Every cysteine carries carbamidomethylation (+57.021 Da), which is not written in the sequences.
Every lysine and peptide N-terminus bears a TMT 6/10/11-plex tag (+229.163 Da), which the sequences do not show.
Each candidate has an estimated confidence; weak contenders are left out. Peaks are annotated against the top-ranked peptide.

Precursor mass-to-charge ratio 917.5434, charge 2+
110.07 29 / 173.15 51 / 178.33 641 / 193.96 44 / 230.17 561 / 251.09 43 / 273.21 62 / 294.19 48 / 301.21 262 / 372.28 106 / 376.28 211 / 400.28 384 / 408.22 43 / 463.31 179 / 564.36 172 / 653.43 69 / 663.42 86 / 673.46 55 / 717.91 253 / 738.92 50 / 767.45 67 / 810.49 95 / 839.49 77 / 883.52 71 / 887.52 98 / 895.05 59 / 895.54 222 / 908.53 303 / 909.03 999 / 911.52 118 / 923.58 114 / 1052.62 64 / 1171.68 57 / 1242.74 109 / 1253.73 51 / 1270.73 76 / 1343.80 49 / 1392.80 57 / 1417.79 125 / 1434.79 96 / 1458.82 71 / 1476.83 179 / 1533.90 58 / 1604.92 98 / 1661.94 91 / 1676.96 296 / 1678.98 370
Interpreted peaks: y1 +K 376.28, y2 +S 463.31, y3 +T 564.36, y4 +V 663.42, y5 +F 810.49, y6 +L 923.58, y7 +E 1052.62, y10(2+) +PRE 717.91, y11 +V 1533.90, y11(2+) 767.45, b1 +A 301.21, b2 +V 400.28, b4 +PR 653.43, b6 +EE 911.52, b8 +LF 1171.68, b9 +V 1270.73, b11 +TS 1458.82, y10-NH3 1417.79, a1 273.21, a2 372.28, a6 883.52, a9 1242.74, precursor-NH3(2+) 909.03, whole tag 230.17
Peptide: AVPREELFVTSK 99%
Modified residues: only the fixed ones
Calculated mass: 1833.0766 Da
Mass error: -2.4 ppm
Matched intensity: 59%
Bond coverage: 10 of 11
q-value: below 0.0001
From protein: Aldo-keto reductase family 1 member A1 (AKR1A1, P14550)
Residues: 69-80
Neutral mass: 1833.072 Da
Residues whose order the peaks leave open: P3-R4

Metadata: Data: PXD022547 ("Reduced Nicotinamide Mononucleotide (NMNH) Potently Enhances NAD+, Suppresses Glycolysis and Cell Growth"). The specimen is from Homo sapiens. Experimental condition: material: cultured cells. Proteins were digested with trypsin. Measured on Orbitrap Fusion Lumos (HCD).